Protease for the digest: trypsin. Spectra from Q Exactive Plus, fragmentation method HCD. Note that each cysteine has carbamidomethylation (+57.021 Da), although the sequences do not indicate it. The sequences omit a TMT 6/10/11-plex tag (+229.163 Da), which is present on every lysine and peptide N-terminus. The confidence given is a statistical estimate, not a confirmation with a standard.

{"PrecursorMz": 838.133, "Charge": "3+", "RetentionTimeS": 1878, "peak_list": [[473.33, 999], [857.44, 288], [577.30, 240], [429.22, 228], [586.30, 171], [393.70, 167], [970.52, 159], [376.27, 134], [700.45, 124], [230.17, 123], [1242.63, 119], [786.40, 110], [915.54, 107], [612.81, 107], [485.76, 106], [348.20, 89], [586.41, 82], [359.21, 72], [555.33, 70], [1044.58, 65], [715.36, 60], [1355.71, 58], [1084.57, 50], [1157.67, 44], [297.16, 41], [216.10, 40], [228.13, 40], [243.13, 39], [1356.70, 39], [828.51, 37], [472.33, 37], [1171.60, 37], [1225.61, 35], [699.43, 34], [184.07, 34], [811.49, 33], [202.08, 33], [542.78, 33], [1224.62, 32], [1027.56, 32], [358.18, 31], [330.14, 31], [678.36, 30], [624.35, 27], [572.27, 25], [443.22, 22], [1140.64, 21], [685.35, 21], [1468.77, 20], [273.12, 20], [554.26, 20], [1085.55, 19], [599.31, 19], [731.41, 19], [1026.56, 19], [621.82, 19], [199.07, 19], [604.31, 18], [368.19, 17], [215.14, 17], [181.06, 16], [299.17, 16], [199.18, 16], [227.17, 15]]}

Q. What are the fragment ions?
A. 473.33 is y2, 857.44 is b6, 970.52 is b7, 376.27 is y1, 700.45 is y4, 230.17 is cleaved tag, 1242.63 is b10, 786.40 is b5, 915.54 is y6, 586.41 is y3, 359.21 is b1, 555.33 is b3, 1044.58 is y7, 715.36 is b4, 1355.71 is b11, 1084.57 is b8, 1157.67 is y8, 216.10 is int SQ, 228.13 is int LN, 243.13 is int LE, 828.51 is y5, 1171.60 is b9, 1225.61 is b10-NH3, 184.07 is int NS-H2O, 811.49 is y5-NH3, 202.08 is int NS, 1224.62 is b10-H2O, 1027.56 is y7-NH3, 443.22 is int SQNL, 1140.64 is y8-NH3, 273.12 is int NSA, 215.14 is int LE-CO, 299.17 is int ALN, 199.18 is int IL-CO, 227.17 is int IL

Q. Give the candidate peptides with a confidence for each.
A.
1. EPVCAALNSAILESQNLPK (high, 99%)

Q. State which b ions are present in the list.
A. b1, b3, b4, b5, b6, b7, b8, b9, b10 and b11.